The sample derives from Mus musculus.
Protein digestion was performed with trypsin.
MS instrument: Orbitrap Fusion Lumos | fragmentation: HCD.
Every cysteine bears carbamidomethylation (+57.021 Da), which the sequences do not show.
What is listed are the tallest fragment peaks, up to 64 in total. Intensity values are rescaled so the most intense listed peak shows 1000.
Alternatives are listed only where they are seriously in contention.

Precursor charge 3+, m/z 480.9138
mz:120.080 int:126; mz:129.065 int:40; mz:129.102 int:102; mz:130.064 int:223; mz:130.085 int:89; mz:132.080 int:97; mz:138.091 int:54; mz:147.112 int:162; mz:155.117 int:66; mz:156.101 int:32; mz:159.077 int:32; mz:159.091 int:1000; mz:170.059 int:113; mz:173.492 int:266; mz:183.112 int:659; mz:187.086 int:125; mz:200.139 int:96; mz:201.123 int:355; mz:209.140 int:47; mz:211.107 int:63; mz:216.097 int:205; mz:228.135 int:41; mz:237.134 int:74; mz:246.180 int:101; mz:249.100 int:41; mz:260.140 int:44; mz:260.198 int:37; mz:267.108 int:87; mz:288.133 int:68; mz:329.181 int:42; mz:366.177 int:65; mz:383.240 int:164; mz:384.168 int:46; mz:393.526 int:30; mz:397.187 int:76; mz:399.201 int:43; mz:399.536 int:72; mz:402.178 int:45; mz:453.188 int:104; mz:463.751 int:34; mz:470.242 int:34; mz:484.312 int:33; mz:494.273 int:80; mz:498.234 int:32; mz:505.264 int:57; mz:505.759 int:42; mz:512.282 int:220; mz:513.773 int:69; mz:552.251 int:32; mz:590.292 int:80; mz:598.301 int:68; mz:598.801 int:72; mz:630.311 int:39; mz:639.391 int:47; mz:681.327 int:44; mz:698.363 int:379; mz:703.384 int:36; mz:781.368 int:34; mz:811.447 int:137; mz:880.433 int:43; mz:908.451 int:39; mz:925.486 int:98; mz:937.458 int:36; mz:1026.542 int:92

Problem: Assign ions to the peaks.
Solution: y1 +K 147.112 | y2 +V 246.180 | y3 +H 383.240 | y4 +E 512.282 | y5 +W 698.363 | y6 +L 811.447 | y7 +N 925.486 | y8 +T 1026.542 | y8^2 513.773 | y1-H2O 129.102 | y1-NH3 130.085 | y4-H2O 494.273 | y5-NH3 681.327 | y7-NH3 908.451 | y8-NH3^2 505.264 | y9-NH3^2 598.301 | b2-H2O 211.107 | b3-H2O 397.187 | b4-H2O 498.234 | a2 201.123 | int NL-CO 200.139 | int HV-CO 209.140 | int TN 216.097 | int NL 228.135 | int HV 237.134 | int EH-H2O 249.100 | int WT-CO 260.140 | int EH 267.108 | int WT 288.133 | int TNL 329.181 | int EHV 366.177 | int WTN-H2O 384.168 | int WTN 402.178 | int WEH 453.188 | imm(W) 159.091 | y9-NH3^2 iso1 598.801

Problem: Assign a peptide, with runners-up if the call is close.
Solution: EVWTNLWEHVK
Probability correct: 0.99

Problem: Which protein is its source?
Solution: E3 ubiquitin-protein ligase RNF213 (Rnf213, E9Q555), residues 557 to 567.

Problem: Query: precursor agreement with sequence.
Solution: theoretical_mz=480.9139; error=-0.1 ppm.